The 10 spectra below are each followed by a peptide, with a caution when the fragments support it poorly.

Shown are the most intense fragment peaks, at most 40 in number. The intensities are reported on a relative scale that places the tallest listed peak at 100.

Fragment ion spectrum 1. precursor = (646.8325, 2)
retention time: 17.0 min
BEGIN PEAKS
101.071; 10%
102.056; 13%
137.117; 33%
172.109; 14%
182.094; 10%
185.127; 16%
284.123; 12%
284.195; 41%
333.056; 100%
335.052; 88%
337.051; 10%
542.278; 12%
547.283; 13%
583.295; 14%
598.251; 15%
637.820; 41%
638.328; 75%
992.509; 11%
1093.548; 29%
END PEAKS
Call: QATENAK[Label:13C(6)15N(2)]EEVR[Label:13C(6)15N(4)]
Certainty: firm, 99%
Modifications: a heavy SILAC label on K7 and a heavy SILAC label on R11
Theoretical neutral mass: 1291.6487 Da
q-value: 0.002
From protein: Elongation factor 1-gamma (EEF1G, P26641)
Residues the ladder does not order: Q1-A2, E4-K7
Identified fragments:
284.195	y2
637.820	precursor-H2O²⁺
1093.548	y9
185.127	y1
598.251	b6-NH3
172.109	a2
547.283	y9²⁺
102.056	imm E
284.123	b3-NH3
542.278	y4
992.509	y8
182.094	b2-H2O
101.071	a1

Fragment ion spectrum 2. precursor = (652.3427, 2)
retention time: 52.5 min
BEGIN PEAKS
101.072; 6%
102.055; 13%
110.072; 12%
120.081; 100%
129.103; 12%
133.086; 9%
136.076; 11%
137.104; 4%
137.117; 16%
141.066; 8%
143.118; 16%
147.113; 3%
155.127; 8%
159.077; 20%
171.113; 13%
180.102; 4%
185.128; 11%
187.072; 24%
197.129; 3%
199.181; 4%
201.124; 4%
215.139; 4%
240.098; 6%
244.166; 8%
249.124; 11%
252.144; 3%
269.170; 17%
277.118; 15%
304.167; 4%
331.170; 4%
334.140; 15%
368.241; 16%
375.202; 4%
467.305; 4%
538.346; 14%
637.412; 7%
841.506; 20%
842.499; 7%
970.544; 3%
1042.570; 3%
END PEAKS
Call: GEFEGFVAVVNK[Label:13C(6)15N(2)]
Certainty: firm, 99%
Modifications: a heavy SILAC label on K12
Theoretical neutral mass: 1302.6700 Da
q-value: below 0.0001
From protein: Dipeptidyl peptidase 3 (DPP3, Q9NY33)
Residues the ladder does not order: G1-E2, G5-F6
Identified fragments:
120.081	imm F
187.072	b2
841.506	y8
159.077	a2
269.170	y2
143.118	internal-VA-CO
137.117	y1-H2O
368.241	y3
277.118	internal-EF
334.140	b3
538.346	y5
102.055	imm E
171.113	internal-VA
249.124	internal-EF-CO
155.127	y1
637.412	y6
375.202	internal-GFVA
304.167	internal-GFV
467.305	y4
970.544	y9
252.144	y2-NH3

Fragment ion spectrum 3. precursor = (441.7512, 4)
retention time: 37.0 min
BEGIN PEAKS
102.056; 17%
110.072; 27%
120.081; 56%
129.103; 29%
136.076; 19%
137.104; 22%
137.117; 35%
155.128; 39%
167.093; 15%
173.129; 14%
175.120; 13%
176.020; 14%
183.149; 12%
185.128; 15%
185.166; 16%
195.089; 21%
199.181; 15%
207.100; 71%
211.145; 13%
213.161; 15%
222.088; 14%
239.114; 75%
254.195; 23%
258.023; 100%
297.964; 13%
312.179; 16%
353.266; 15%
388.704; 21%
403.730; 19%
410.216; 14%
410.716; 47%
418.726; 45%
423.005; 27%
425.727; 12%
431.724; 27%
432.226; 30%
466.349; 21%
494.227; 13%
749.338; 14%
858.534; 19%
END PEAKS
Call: THPSGR[Label:13C(6)15N(4)]DPETPIIVVK[Label:13C(6)15N(2)]
Certainty: good, 90%
Modifications: a heavy SILAC label on R6 and a heavy SILAC label on K16
Theoretical neutral mass: 1762.9697 Da
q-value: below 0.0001
From protein: Villin-1 (VIL1, P09327)
Residues the ladder does not order: T1-H2, P3-E9, T10-I12
Identified fragments:
239.114	b2
155.128	y1
137.117	y1-H2O
110.072	imm H
254.195	y2
466.349	y4
102.056	imm E
353.266	y3
494.227	b9²⁺

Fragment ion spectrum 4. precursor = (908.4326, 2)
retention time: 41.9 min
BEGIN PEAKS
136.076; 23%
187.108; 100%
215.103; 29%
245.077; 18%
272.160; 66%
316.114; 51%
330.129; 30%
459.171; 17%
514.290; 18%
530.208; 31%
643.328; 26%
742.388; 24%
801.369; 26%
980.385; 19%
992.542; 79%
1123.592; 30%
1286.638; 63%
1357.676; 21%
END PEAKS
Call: DVDEAYMNK[Label:13C(6)15N(2)]VELESR[Label:13C(6)15N(4)]
Certainty: firm, 99%
Modifications: a heavy SILAC label on K9 and a heavy SILAC label on R15
Theoretical neutral mass: 1814.8475 Da
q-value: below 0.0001
From protein: Keratin, type II cytoskeletal 8 (KRT8, P05787)
Residues the ladder does not order: D1-V2, N8-K9, L12-E13, S14-R15
Identified fragments:
187.108	a2
992.542	y8
272.160	y2
1286.638	y10
316.114	internal-DEA
530.208	b5
330.129	b3
1123.592	y9
215.103	b2
643.328	y5
801.369	y13²⁺
742.388	y6
136.076	imm Y
1357.676	y11
514.290	y4
245.077	internal-DE
459.171	b4

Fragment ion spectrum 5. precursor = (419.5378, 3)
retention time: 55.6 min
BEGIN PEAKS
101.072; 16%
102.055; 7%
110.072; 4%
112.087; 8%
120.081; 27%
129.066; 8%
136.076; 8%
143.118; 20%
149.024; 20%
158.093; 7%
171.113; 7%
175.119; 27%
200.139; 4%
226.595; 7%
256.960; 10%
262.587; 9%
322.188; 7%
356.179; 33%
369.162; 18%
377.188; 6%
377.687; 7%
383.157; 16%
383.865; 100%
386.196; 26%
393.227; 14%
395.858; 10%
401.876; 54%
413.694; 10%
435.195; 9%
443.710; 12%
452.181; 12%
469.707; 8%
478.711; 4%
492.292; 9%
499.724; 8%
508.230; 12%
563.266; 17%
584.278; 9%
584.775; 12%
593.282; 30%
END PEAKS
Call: AGLEDLQVAFR with a calcium ion in place of two protons (+37.947 Da) (unlocalised)
Certainty: good, 90%
From protein: Calmodulin-like protein 5 (CALML5, Q9NZT1)
Identified fragments:
593.282	y10²⁺
175.119	y1
120.081	imm F
101.072	a2
393.227	y3
443.710	y7²⁺
508.230	y8²⁺
584.775	y10-NH3²⁺
395.858	y10³⁺
492.292	y4
584.278	y10-H2O²⁺
435.195	y7-NH3²⁺
129.066	b2
112.087	imm R-NH3
499.724	y8-NH3²⁺
158.093	y1-NH3
102.055	imm E
322.188	y2

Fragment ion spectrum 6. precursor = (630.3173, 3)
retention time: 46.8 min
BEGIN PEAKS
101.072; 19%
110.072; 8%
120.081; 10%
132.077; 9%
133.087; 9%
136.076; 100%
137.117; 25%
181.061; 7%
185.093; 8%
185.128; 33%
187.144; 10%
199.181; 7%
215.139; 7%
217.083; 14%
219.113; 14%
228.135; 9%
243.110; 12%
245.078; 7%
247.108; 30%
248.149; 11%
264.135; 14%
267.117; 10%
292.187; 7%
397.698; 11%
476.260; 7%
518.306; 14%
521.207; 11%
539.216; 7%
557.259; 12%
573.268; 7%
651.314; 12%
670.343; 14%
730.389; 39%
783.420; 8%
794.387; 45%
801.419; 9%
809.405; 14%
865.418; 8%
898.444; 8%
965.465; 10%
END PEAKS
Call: QYYTLLNQAPDM[Oxidation]LHR[Label:13C(6)15N(4)]
Certainty: tentative, 45%
Competing matches: something else - tentative, 55%
Identified fragments:
136.076	imm Y
794.387	y6
730.389	y6-CH4SO
185.128	y1
101.072	a1
264.135	a2
518.306	y4-CH4SO
243.110	internal-NQ
651.314	b5-H2O
397.698	y6²⁺
187.144	internal-TL-CO
801.419	y7-CH4SO
228.135	internal-LN
865.418	y7
110.072	imm H
539.216	b4-NH3
215.139	internal-TL

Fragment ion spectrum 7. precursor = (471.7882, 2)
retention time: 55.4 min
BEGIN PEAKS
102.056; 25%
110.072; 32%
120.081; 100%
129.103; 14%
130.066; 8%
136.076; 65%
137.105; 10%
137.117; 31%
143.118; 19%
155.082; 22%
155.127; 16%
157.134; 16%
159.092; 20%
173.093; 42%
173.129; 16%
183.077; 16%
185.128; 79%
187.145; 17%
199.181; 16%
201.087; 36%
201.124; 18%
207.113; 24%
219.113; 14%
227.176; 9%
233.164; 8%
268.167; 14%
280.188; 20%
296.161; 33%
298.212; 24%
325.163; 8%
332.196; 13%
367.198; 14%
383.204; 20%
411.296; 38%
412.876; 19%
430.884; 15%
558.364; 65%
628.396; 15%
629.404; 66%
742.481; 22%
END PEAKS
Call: EALAFIIR[Label:13C(6)15N(4)]
Certainty: firm, 99%
Modifications: a heavy SILAC label on R8
Theoretical neutral mass: 941.5574 Da
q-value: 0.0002
From protein: Pescadillo homolog (PES1, O00541)
Residues the ladder does not order: E1-A2
Identified fragments:
120.081	imm F
185.128	y1
629.404	y5
558.364	y4
173.093	a2
411.296	y3
201.087	b2
296.161	b3-H2O
102.056	a1
298.212	y2
742.481	y6
183.077	b2-H2O
199.181	internal-II-CO
219.113	internal-AF
367.198	b4-H2O
332.196	internal-LAF
227.176	internal-II

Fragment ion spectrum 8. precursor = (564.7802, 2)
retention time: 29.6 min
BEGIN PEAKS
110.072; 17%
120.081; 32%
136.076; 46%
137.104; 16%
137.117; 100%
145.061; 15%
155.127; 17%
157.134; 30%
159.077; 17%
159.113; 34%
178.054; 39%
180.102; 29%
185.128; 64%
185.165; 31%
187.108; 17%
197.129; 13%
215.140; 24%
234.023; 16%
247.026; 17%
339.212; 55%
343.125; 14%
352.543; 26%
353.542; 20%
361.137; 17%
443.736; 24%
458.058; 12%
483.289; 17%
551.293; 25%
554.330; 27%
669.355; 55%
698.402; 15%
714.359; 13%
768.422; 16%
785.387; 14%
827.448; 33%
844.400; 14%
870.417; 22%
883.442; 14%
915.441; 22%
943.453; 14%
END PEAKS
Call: SGTDVDAANLR[Label:13C(6)15N(4)]
Certainty: firm, 99%
Modifications: a heavy SILAC label on R11
Theoretical neutral mass: 1127.5446 Da
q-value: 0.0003
From protein: Caspase-3 (CASP3, P42574)
Residues the ladder does not order: S1-G2, A8-L10
Identified fragments:
185.128	y1
669.355	y6
554.330	y5
483.289	y4
361.137	b4
768.422	y7
145.061	b2
343.125	b4-H2O
883.442	y8

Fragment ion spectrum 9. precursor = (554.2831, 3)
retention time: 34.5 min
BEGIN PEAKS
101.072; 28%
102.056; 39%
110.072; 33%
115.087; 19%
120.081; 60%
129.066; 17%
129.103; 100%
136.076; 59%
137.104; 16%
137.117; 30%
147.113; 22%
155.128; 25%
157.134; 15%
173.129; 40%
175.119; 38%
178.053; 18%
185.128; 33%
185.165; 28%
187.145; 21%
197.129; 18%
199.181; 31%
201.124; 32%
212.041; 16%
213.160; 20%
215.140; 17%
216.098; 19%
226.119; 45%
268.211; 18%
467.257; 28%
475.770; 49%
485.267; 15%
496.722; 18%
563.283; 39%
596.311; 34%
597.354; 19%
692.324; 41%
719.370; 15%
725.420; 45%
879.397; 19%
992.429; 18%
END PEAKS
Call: R[Label:13C(6)15N(4)]PSPDEPM[Oxidation]TNLELK[Label:13C(6)15N(2)]
Certainty: fair, 75%
Competing matches: something else - speculative, 25%
Identified fragments:
725.420	y6
692.324	b6
102.056	imm E
563.283	b5
137.117	y1-H2O
155.128	y1
268.211	y2
485.267	y8²⁺

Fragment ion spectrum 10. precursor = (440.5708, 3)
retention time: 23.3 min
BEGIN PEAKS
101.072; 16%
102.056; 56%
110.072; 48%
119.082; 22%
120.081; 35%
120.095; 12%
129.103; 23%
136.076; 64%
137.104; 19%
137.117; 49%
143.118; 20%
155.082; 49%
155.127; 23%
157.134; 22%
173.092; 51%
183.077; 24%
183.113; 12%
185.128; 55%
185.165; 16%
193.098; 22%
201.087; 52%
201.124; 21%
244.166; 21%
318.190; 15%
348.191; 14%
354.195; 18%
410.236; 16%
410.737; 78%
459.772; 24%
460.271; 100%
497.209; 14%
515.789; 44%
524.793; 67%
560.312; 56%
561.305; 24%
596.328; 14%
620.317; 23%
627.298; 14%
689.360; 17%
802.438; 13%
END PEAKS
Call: EAAEVLQNNR[Label:13C(6)15N(4)]R[Label:13C(6)15N(4)]
Certainty: firm, 99%
Modifications: a heavy SILAC label on R10 and a heavy SILAC label on R11
Theoretical neutral mass: 1318.6856 Da
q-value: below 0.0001
From protein: NEDD8-conjugating enzyme Ubc12 (UBE2M, P61081)
Residues the ladder does not order: E1-A2, Q7-R10
Identified fragments:
460.271	y7²⁺
410.737	y6²⁺
524.793	y8²⁺
102.056	a1
560.312	y9²⁺
185.128	y1
201.087	b2
173.092	a2
515.789	y8-H2O²⁺
183.077	b2-H2O
354.195	y5²⁺
101.072	imm Q

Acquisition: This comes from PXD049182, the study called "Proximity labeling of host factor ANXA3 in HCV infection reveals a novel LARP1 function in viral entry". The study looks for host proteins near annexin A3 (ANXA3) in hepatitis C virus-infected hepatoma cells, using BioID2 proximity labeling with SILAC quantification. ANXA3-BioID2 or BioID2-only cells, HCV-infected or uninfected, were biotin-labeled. Sample conditions: organism: Homo sapiens; hepatitis C virus; strain: Huh7.5; material: cell lysate streptavidin pull-down; extract: biotinylated proteins, streptavidin enrichment, in-gel trypsin digest. Protease used: trypsin. MS instrument: Q Exactive | fragmentation: HCD.